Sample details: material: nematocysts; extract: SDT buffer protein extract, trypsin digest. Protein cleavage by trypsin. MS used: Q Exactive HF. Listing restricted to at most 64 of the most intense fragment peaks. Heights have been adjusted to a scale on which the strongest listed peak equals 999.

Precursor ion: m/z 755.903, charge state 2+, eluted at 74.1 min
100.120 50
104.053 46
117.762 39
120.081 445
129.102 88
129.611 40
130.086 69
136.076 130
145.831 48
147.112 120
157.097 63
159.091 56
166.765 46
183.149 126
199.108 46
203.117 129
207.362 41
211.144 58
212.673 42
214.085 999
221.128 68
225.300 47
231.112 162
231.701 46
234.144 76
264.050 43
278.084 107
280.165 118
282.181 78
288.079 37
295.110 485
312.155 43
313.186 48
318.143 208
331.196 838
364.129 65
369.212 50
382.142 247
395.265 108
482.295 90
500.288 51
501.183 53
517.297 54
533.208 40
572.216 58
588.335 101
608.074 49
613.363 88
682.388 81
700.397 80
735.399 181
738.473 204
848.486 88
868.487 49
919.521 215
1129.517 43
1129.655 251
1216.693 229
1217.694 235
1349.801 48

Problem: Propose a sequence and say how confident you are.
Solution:
1. FM(ox)SPIALFASVPSK (high)

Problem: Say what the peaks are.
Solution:
m/z 331.196: y_3
m/z 295.110: b_2
m/z 120.081: imm F
m/z 1129.655: y_11
m/z 382.142: b_3
m/z 1217.694: y_12 isotope
m/z 1216.693: y_12
m/z 919.521: y_9
m/z 318.143: b_3-CH4SO
m/z 735.399: y_7
m/z 231.112: b_2-CH4SO
m/z 183.149: internal-PI-CO
m/z 147.112: y_1
m/z 395.265: internal-PIAL
m/z 588.335: y_6
m/z 848.486: y_8
m/z 129.102: y_1-H2O
m/z 282.181: internal-PIA
m/z 234.144: y_2
m/z 130.086: y_1-NH3
m/z 364.129: b_3-H2O
m/z 211.144: internal-PI
m/z 517.297: y_5
m/z 369.212: internal-SPIA
m/z 313.186: y_3-H2O
m/z 104.053: imm M

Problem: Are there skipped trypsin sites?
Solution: No, none.

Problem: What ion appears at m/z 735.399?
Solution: The ion observed at m/z 735.399 is y_7. It represents the last 7 residues (FASVPSK), charge 1+.